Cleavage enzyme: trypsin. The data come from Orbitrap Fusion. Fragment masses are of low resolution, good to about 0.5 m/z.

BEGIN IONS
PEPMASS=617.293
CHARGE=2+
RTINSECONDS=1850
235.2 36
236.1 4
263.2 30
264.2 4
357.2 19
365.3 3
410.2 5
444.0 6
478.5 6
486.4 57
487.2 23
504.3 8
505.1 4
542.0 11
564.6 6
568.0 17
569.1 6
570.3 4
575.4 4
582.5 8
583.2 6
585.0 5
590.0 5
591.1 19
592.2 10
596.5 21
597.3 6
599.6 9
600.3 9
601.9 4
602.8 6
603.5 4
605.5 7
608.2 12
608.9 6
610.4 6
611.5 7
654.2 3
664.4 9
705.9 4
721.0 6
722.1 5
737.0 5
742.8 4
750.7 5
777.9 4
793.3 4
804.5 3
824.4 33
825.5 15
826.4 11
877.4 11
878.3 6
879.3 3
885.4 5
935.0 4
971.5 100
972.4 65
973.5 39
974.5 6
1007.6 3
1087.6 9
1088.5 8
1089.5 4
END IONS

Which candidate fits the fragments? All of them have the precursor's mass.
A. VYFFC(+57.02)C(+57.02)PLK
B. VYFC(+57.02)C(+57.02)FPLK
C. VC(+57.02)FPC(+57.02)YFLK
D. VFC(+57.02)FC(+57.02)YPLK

The answer is B.

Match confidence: 0.99
Interpreted peaks: a2 235.2, b2 263.2, y3 357.2, b3 410.2, y7^2 486.4, y4 504.3, y8^2 568.0, prec-H2O^2 608.2, y5 664.4, y6 824.4, y6 13C 825.5, b6 877.4, b6 13C 878.3, y7 971.5, y7 13C 972.4, b7 974.5, b8 1087.6